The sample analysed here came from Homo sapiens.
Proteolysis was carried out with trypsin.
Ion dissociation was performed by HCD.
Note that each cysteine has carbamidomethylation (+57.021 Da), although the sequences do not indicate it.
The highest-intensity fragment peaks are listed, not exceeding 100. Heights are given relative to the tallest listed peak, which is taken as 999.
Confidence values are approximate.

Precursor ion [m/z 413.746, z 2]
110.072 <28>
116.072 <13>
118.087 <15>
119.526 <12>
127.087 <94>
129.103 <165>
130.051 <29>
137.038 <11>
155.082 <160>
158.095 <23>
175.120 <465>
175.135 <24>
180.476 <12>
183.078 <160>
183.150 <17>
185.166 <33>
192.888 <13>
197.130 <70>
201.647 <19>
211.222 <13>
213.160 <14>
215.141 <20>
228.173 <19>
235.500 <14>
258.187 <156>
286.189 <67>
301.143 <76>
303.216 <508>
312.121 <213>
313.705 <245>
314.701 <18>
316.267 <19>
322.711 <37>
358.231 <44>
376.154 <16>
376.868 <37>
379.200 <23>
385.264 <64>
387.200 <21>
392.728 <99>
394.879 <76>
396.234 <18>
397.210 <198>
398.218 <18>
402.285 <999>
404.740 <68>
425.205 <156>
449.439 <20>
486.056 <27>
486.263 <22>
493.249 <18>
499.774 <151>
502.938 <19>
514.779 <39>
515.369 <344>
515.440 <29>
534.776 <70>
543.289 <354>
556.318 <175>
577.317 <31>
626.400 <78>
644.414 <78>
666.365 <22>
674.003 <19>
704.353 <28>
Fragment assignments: y3 = 402.29 | y2 = 303.22 | y1 = 175.12 | y4 = 515.37 | y5-H2O^2 = 313.71 | b3 = 312.12 | a4 = 397.21 | a2 = 155.08 | b2 = 183.08 | b4 = 425.21 | y4^2 = 258.19 | y5-H2O = 626.40 | y5 = 644.41 | p-H2O^2 = 404.74 | y2-NH3 = 286.19 | y6^2 = 358.23 | y5^2 = 322.71 | IV-CO internal = 185.17 | y1-NH3 = 158.10 | VK internal = 228.17 | IV internal = 213.16
Rank 1: [Gln->pyro-Glu]-QAEIVKR [confident]
Elemental formula: C36H63N11O11
Share of listed intensity explained: 66%
Bonds covered: 6 of 6
Precursor neutral mass: 825.477 Da
Residues whose order the peaks leave open: none